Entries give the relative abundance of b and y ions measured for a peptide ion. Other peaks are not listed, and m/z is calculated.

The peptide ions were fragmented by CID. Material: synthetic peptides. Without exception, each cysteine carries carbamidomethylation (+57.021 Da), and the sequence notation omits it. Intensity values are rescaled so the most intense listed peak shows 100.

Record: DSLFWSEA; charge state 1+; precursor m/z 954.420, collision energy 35
306.130 1 y3
316.150 1 b3
463.219 8 b4
492.209 24 y4
639.277 16 y5
649.298 52 b5
736.330 28 b6
752.361 13 y6
839.393 4 y7
865.373 100 b7

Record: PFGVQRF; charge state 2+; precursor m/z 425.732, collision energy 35
166.086 6 y1
245.128 22 b2
302.150 6 b3
303.672 2 y5++
322.187 4 y2
343.193 8 b6++
377.206 6 y6++
401.218 6 b4
450.246 16 y3
529.277 1 b5
549.314 6 y4
606.336 100 y5
685.378 3 b6
753.404 22 y6

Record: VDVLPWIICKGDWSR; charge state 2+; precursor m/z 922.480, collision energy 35
314.171 7 b3
427.255 2 b4
448.230 17 y3
563.257 2 y4
567.790 2 y9++
620.279 12 y5
660.830 2 y10++
709.356 100 y11++
748.374 7 y6
765.898 15 y12++
815.432 42 y13++
823.471 5 b7
872.946 2 y14++
908.404 20 y7
936.555 1 b8
1021.488 31 y8
1096.586 1 b9
1134.572 14 y9
1224.681 1 b10
1320.652 6 y10
1396.729 14 b12
1417.704 57 y11
1530.789 1 y12

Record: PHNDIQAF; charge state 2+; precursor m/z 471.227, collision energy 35
166.086 45 y1
235.119 4 b2
237.123 53 y2
349.162 2 b3
353.169 32 b6++
365.182 20 y3
388.688 100 b7++
422.701 2 y7++
464.189 4 b4
577.273 37 b5
705.331 88 b6
707.336 3 y6
776.369 73 b7

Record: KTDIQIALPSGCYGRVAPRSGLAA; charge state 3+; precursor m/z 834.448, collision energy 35
345.177 3 b3
458.261 5 b4
586.320 3 b5
609.341 1 y12++
671.383 5 y7
689.356 2 y13++
699.404 9 b6
717.867 2 y14++
742.421 3 y8
752.877 2 b14++
761.383 4 y15++
770.441 9 b7
809.910 88 y16++
841.489 2 y9
866.452 41 y17++
880.462 1 b16++
883.525 11 b8
901.970 100 y18++
915.980 1 b17++
958.512 62 y19++
1022.541 68 y20++
1079.083 35 y21++
1136.597 33 y22++
1171.126 1 b22++
1187.121 35 y23++